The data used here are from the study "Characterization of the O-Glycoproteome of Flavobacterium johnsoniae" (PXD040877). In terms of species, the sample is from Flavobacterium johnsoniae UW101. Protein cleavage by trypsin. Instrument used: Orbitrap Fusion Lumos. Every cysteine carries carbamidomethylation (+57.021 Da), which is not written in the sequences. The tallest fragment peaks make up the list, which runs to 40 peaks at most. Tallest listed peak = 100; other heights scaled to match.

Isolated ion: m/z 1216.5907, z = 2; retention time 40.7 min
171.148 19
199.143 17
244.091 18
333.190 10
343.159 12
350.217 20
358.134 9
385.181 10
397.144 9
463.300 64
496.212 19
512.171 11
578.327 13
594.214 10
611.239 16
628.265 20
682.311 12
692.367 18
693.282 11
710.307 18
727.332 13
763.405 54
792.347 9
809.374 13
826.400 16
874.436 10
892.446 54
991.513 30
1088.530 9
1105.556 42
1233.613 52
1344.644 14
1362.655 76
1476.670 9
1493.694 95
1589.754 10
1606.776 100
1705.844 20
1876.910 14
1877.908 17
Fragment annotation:
- 1606.776: y13
- 1493.694: y12
- 1362.655: y11
- 463.300: y3
- 892.446: y7
- 763.405: y6
- 1233.613: y10
- 1105.556: y9
- 991.513: y8
- 1705.844: y14
- 350.217: y2
- 171.148: a2
- 692.367: y5
- 710.307: b7-NH3
- 244.091: int(DQ)
- 1877.908: y16 isotope
- 199.143: b2
- 826.400: b8
- 1876.910: y16
- 1344.644: y11-H2O
- 727.332: b7
- 809.374: b8-NH3
- 578.327: y4
- 343.159: int(VDQ)
- 1589.754: y13-NH3
- 874.436: y7-H2O
- 333.190: y2-NH3
- 385.181: int(NGNV)
- 1088.530: y9-NH3
- 1476.670: y12-NH3
- 358.134: int(DQN)
Best candidate: VVDQNGNVLMEQNVEANDIFR[Dimethyl] (confidence 0.90)
Modifications: dimethylation on R21; Elemental formula: C103H166N30O36S; Calculated monoisotopic mass: 2431.1802 Da; Precursor mass error: -5.5 ppm; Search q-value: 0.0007; Protein's organism: Flavobacterium johnsoniae; Precursor neutral mass: 2431.167 Da; Residues the ladder does not order: D3-N5, G6-N7, F20-R21